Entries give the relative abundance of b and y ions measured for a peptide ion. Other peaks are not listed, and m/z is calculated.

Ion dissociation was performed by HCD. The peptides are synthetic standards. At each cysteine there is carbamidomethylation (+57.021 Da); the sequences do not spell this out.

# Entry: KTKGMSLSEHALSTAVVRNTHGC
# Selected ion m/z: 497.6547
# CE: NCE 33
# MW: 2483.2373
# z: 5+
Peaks
179.048   100 [y(1)+]
187.068   1 [y(3)++]
230.150   4 [b(2)+]
236.070   15 [y(2)+]
358.245   1 [b(3)+]
367.190   3 [b(10)+++]
373.129   5 [y(3)+]
373.715   1 [b(7)++]
471.732   3 [y(8)++]
481.752   1 [b(9)++]
507.251   3 [y(9)++]
508.256   7 [y(14)+++]
550.282   3 [b(10)++]
557.775   3 [y(10)++]
588.219   1 [y(5)+]
601.291   10 [y(11)++]
633.339   2 [b(6)+]
642.342   2 [b(12)++]
646.987   1 [y(18)+++]
657.833   4 [y(12)++]
693.351   3 [y(13)++]
744.321   2 [y(6)+]
761.881   2 [y(14)++]
843.389   5 [y(7)+]
942.457   2 [y(8)+]
//

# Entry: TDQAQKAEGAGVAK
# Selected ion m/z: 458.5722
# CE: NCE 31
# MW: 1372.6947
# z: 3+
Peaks
147.113   91 [y(1)+]
159.113   10 [y(3)++]
217.082   77 [b(2)+]
218.150   87 [y(2)+]
317.218   9 [y(3)+]
345.140   29 [b(3)+]
351.693   4 [y(8)++]
374.240   43 [y(4)+]
415.740   43 [y(9)++]
416.178   9 [b(4)+]
445.277   15 [y(5)+]
479.769   14 [y(10)++]
502.298   87 [y(6)+]
515.288   99 [y(11)++]
529.249   6 [b(11)++]
579.317   74 [y(12)++]
631.341   56 [y(7)+]
636.831   100 [y(13)++]
702.378   85 [y(8)+]
743.368   13 [b(7)+]
830.473   49 [y(9)+]
958.532   8 [y(10)+]
1029.569   9 [y(11)+]
1057.491   4 [b(11)+]
//

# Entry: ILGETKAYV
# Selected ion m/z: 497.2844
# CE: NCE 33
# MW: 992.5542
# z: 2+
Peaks
118.086   12 [y(1)+]
227.175   51 [b(2)+]
281.150   9 [y(2)+]
284.197   8 [b(3)+]
413.239   1 [b(4)+]
440.742   3 [y(8)++]
480.282   23 [y(4)+]
581.329   34 [y(5)+]
642.382   2 [b(6)+]
710.372   7 [y(6)+]
713.419   8 [b(7)+]
767.393   100 [y(7)+]
876.483   3 [b(8)+]
880.477   35 [y(8)+]
//

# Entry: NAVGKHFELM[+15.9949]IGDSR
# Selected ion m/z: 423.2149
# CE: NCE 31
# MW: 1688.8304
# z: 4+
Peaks
175.119   16 [y(1)+]
186.087   22 [b(2)+]
262.151   100 [y(2)+]
274.145   3 [y(5)++]
285.156   10 [b(3)+]
377.178   34 [y(3)+]
434.199   68 [y(4)+]
442.225   13 [b(8)++]
498.767   23 [b(9)++]
502.257   3 [y(13)+++]
547.283   28 [y(5)+]
572.284   7 [b(10)++]
//

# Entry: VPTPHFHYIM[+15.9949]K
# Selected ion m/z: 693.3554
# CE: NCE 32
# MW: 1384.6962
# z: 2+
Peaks
147.113   34 [y(1)+]
197.128   61 [b(2)+]
294.148   86 [y(2)+]
298.176   36 [b(3)+]
407.232   17 [y(3)+]
490.243   20 [b(8)++]
496.245   29 [y(7)++]
532.288   13 [b(5)+]
544.771   100 [y(8)++]
570.296   11 [y(4)+]
595.295   17 [y(9)++]
620.303   13 [b(10)++]
643.821   47 [y(10)++]
679.356   13 [b(6)+]
707.354   24 [y(5)+]
816.415   22 [b(7)+]
854.423   28 [y(6)+]
979.478   26 [b(8)+]
991.482   9 [y(7)+]
1088.535   58 [y(8)+]
1092.562   30 [b(9)+]
1189.582   20 [y(9)+]
//

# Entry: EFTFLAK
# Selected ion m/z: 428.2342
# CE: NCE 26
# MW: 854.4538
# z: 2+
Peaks
147.113   41 [y(1)+]
218.150   100 [y(2)+]
239.655   2 [y(4)++]
277.118   5 [b(2)+]
290.179   16 [y(5)++]
331.234   100 [y(3)+]
363.713   3 [y(6)++]
378.166   1 [b(3)+]
478.302   74 [y(4)+]
579.350   92 [y(5)+]
726.419   6 [y(6)+]
//

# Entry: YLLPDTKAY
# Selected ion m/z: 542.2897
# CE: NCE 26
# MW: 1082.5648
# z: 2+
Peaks
182.081   2 [y(1)+]
253.118   1 [y(2)+]
277.155   88 [b(2)+]
347.674   14 [y(6)++]
381.213   2 [y(3)+]
390.239   13 [b(3)+]
404.216   24 [y(7)++]
451.753   1 [b(8)++]
482.261   7 [y(4)+]
487.292   1 [b(4)+]
597.288   3 [y(5)+]
602.318   1 [b(5)+]
694.341   100 [y(6)+]
703.366   1 [b(6)+]
807.425   37 [y(7)+]
831.461   1 [b(7)+]
902.498   2 [b(8)+]
920.509   3 [y(8)+]
//

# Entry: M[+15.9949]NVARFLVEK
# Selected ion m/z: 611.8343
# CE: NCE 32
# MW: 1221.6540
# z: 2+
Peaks
147.113   100 [y(1)+]
262.086   37 [b(2)+]
276.155   81 [y(2)+]
294.650   3 [b(5)++]
361.154   23 [b(3)+]
368.184   22 [b(6)++]
375.224   31 [y(3)+]
424.726   19 [b(7)++]
432.191   3 [b(4)+]
474.260   8 [b(8)++]
481.295   6 [y(8)++]
488.308   6 [y(4)+]
538.317   9 [y(9)++]
588.292   9 [b(5)+]
635.376   6 [y(5)+]
735.361   19 [b(6)+]
791.477   8 [y(6)+]
848.445   51 [b(7)+]
862.515   36 [y(7)+]
947.513   70 [b(8)+]
961.583   19 [y(8)+]
1075.626   9 [y(9)+]
1076.556   50 [b(9)+]
//

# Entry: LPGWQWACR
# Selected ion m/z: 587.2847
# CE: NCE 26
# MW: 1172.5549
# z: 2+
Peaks
175.119   2 [y(1)+]
211.144   5 [b(2)+]
268.166   2 [b(3)+]
335.150   2 [y(2)+]
360.666   1 [y(5)++]
406.187   4 [y(3)+]
453.706   1 [y(6)++]
454.245   3 [b(4)+]
482.216   1 [y(7)++]
530.743   100 [y(8)++]
582.303   3 [b(5)+]
592.266   11 [y(4)+]
720.325   14 [y(5)+]
768.383   1 [b(6)+]
839.420   1 [b(7)+]
906.404   4 [y(6)+]
963.425   21 [y(7)+]
999.451   1 [b(8)+]
1060.478   5 [y(8)+]
//

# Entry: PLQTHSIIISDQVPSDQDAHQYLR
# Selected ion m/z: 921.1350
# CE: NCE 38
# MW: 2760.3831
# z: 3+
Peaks
175.119   61 [y(1)+]
211.144   19 [b(2)+]
339.203   23 [b(3)+]
389.216   26 [b(7)++]
394.214   21 [y(6)++]
451.266   21 [y(3)+]
502.300   31 [b(9)++]
515.757   11 [y(8)++]
577.309   17 [b(5)+]
579.325   23 [y(4)+]
664.341   18 [b(6)+]
665.313   21 [y(11)++]
716.384   20 [y(5)+]
777.425   32 [b(7)+]
787.421   57 [y(6)+]
890.509   47 [b(8)+]
1030.506   19 [y(8)+]
1232.565   14 [y(10)+]
1329.618   100 [y(11)+]
//

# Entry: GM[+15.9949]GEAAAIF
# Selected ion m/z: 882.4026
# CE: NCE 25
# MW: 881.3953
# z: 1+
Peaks
205.064   6 [b(2)+]
262.086   2 [b(3)+]
279.170   3 [y(2)+]
391.128   12 [b(4)+]
421.245   3 [y(4)+]
462.165   17 [b(5)+]
492.282   2 [y(5)+]
533.202   38 [b(6)+]
604.240   86 [b(7)+]
678.346   2 [y(7)+]
717.324   100 [b(8)+]
//

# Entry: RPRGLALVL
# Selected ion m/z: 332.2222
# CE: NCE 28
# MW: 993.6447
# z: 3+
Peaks
132.102   43 [y(1)+]
205.635   1 [b(3)++]
231.170   2 [y(2)+]
234.146   1 [b(4)++]
290.688   2 [b(5)++]
326.206   53 [b(6)++]
382.748   100 [b(7)++]
432.282   19 [b(8)++]
651.405   15 [b(6)+]
764.489   19 [b(7)+]
//

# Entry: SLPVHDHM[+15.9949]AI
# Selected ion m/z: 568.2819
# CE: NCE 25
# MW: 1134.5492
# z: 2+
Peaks
132.102   1 [y(1)+]
201.123   9 [b(2)+]
203.139   3 [y(2)+]
298.176   2 [b(3)+]
350.174   2 [y(3)+]
370.163   2 [y(6)++]
393.698   1 [b(7)++]
397.245   1 [b(4)+]
419.697   1 [y(7)++]
467.216   9 [b(8)++]
468.224   100 [y(8)++]
487.233   2 [y(4)+]
502.735   13 [b(9)++]
524.766   2 [y(9)++]
534.303   1 [b(5)+]
602.260   2 [y(5)+]
649.330   1 [b(6)+]
739.319   5 [y(6)+]
786.389   2 [b(7)+]
838.388   2 [y(7)+]
933.425   1 [b(8)+]
935.440   17 [y(8)+]
1004.462   1 [b(9)+]
//